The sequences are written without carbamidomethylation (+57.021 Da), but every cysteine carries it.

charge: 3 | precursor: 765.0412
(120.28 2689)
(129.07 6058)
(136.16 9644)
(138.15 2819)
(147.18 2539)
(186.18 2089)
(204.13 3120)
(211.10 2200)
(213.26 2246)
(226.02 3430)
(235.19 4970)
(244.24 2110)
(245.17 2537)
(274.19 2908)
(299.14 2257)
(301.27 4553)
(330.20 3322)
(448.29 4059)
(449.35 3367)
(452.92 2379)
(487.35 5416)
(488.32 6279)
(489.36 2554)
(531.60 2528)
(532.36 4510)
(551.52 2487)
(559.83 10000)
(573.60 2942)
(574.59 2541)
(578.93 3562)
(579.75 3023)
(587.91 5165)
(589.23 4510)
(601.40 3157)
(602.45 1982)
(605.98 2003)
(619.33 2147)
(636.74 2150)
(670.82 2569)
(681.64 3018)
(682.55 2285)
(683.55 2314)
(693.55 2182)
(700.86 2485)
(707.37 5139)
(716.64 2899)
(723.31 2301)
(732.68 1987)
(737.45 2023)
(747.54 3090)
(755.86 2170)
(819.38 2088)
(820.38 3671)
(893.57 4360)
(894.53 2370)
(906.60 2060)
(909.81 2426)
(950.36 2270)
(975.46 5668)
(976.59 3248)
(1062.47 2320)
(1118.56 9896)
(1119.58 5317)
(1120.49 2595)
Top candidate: QKYQESQEPLNEVNSFPQK 70% / DEFPFALEVQTLPQTCDGPK at M+1 5%
The fragments do not clearly separate these candidates.
Observed mass: 2292.102 Da
Matched peaks, assuming the first:
(120.28 2689) unknown
(129.07 6058) y1-H2O or b2²⁺
(136.16 9644) Y immonium
(138.15 2819) y2²⁺
(147.18 2539) y1
(186.18 2089) unknown
(204.13 3120) unknown
(211.10 2200) unknown
(213.26 2246) unknown
(226.02 3430) unknown
(235.19 4970) unknown
(244.24 2110) unknown
(245.17 2537) unknown
(274.19 2908) unknown
(299.14 2257) unknown
(301.27 4553) unknown
(330.20 3322) unknown
(448.29 4059) unknown
(449.35 3367) unknown
(452.92 2379) unknown
(487.35 5416) unknown
(488.32 6279) unknown
(489.36 2554) unknown
(531.60 2528) unknown
(532.36 4510) unknown
(551.52 2487) unknown
(559.83 10000) b9²⁺
(573.60 2942) unknown
(574.59 2541) unknown
(578.93 3562) unknown
(579.75 3023) unknown
(587.91 5165) unknown
(589.23 4510) unknown
(601.40 3157) unknown
(602.45 1982) unknown
(605.98 2003) unknown
(619.33 2147) unknown
(636.74 2150) y11²⁺
(670.82 2569) unknown
(681.64 3018) unknown
(682.55 2285) unknown
(683.55 2314) unknown
(693.55 2182) unknown
(700.86 2485) unknown
(707.37 5139) unknown
(716.64 2899) unknown
(723.31 2301) unknown
(732.68 1987) unknown
(737.45 2023) unknown
(747.54 3090) unknown
(755.86 2170) unknown
(819.38 2088) y7
(820.38 3671) unknown
(893.57 4360) unknown
(894.53 2370) unknown
(906.60 2060) unknown
(909.81 2426) unknown
(950.36 2270) unknown
(975.46 5668) unknown
(976.59 3248) unknown
(1062.47 2320) y9
(1118.56 9896) b9
(1119.58 5317) b9 13C
(1120.49 2595) unknown

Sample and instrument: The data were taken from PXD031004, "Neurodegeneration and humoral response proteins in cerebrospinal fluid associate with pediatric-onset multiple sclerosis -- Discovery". Sample origin: Homo sapiens. Conditions of this sample: material: cerebrospinal fluid; time: first demyelinating attack. Proteolysis: trypsin. For these measurements the instrument was Orbitrap Fusion. Low-resolution MS/MS; allow 0.5 m/z on fragment masses.